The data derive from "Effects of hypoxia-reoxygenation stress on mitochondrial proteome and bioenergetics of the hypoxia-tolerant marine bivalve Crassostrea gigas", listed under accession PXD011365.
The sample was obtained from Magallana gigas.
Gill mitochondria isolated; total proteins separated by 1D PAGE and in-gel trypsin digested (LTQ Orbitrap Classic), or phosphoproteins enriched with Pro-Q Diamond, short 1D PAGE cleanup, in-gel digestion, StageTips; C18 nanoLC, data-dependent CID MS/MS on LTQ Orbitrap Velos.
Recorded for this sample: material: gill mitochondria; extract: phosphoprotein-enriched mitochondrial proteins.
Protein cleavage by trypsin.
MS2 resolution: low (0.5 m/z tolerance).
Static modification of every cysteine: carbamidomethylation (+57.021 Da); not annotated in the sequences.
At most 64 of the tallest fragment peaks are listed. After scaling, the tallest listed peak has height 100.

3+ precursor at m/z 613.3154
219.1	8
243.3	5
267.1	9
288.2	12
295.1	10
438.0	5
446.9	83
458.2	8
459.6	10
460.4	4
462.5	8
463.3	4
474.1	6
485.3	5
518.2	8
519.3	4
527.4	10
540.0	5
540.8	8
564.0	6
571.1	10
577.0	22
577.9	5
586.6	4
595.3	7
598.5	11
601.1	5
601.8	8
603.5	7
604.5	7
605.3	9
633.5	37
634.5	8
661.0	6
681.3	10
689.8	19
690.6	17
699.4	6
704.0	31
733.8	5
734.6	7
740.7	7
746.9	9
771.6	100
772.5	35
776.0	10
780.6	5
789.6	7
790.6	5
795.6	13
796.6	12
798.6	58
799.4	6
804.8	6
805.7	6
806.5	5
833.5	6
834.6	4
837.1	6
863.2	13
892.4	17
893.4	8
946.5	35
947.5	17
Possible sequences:
1. IEELKGYLPNYDDLR	0.99
PTMs: none
Theoretical neutral mass: 1836.9258 Da
Precursor mass error: -0.8 ppm
Cleavages seen: 9 of 14
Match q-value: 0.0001
Precursor neutral mass: 1836.924 Da
Peak annotations:
219.1	8 <?>
243.3	5 <?>
267.1	9 <?>
288.2	12 <y2>
295.1	10 <?>
438.0	5 <?>
446.9	83 <y7++>
458.2	8 <?>
459.6	10 <?>
460.4	4 <?>
462.5	8 <?>
463.3	4 <?>
474.1	6 <?>
485.3	5 <b4>
518.2	8 <y4>
519.3	4 <?>
527.4	10 <?>
540.0	5 <?>
540.8	8 <?>
564.0	6 <?>
571.1	10 <?>
577.0	22 <?>
577.9	5 <?>
586.6	4 <?>
595.3	7 <b5-H2O>
598.5	11 <?>
601.1	5 <?>
601.8	8 <?>
603.5	7 <?>
604.5	7 <?>
605.3	9 <?>
633.5	37 <?>
634.5	8 <?>
661.0	6 <b11++>
681.3	10 <y5>
689.8	19 <?>
690.6	17 <?>
699.4	6 <?>
704.0	31 <?>
733.8	5 <y12++>
734.6	7 <?>
740.7	7 <?>
746.9	9 <?>
771.6	100 <?>
772.5	35 <?>
776.0	10 <b13++>
780.6	5 <?>
789.6	7 <?>
790.6	5 <?>
795.6	13 <?>
796.6	12 <?>
798.6	58 <y13++>
799.4	6 <?>
804.8	6 <?>
805.7	6 <?>
806.5	5 <?>
833.5	6 <b7>
834.6	4 <b7 iso1>
837.1	6 <?>
863.2	13 <y14++>
892.4	17 <y7>
893.4	8 <y7 iso1>
946.5	35 <b8>
947.5	17 <b8 iso1>